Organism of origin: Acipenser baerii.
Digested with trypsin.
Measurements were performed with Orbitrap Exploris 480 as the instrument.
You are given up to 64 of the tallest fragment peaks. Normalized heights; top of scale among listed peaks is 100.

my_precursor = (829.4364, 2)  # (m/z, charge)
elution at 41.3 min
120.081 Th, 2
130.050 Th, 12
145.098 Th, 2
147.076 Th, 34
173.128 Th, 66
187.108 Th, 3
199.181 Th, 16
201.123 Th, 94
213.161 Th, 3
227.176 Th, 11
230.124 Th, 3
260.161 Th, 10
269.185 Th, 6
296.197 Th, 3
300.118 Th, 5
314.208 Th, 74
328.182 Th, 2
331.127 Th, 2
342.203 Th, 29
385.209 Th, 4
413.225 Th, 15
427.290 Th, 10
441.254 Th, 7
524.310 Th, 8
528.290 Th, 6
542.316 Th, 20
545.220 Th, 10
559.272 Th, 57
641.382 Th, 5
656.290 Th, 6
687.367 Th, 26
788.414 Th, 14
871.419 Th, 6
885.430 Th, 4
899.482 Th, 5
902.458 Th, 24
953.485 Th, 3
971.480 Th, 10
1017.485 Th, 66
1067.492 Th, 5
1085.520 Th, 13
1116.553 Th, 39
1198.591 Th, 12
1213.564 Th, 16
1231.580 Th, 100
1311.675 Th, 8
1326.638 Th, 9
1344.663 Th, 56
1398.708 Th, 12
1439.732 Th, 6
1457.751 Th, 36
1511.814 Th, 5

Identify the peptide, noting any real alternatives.
TVLLDVDNTKPSDLQ (prob. 0.98)

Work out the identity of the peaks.
147.076: y1 | 260.161: y2 | 559.272: y5 | 687.367: y6 | 788.414: y7 | 902.458: y8 | 1017.485: y9 | 1116.553: y10 | 1231.580: y11 | 1344.663: y12 | 1457.751: y13 | 201.123: b2 | 314.208: b3 | 427.290: b4 | 542.316: b5 | 641.382: b6 | 1398.708: b13 | 130.050: y1-NH3 | 885.430: y8-NH3 | 1213.564: y11-H2O | 1439.732: y13-H2O | 296.197: b3-H2O | 524.310: b5-H2O | 953.485: b9-H2O | 173.128: a2 | 199.181: internal LL-CO | 213.161: internal VL | 227.176: internal LL | 300.118: internal PSD | 331.127: internal DNT | 342.203: internal LLD

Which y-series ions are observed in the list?
y1, y2, y5, y6, y7, y8, y9, y10, y11, y12 and y13.

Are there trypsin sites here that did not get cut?
The peptide contains none.

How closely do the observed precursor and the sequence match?
The m/z should be 829.4358 in theory, so the error is +0.7 ppm.

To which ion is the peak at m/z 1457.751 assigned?
The signal at m/z 1457.751 is annotated y13: the last 13 residues (LLDVDNTKPSDLQ), charge 1+.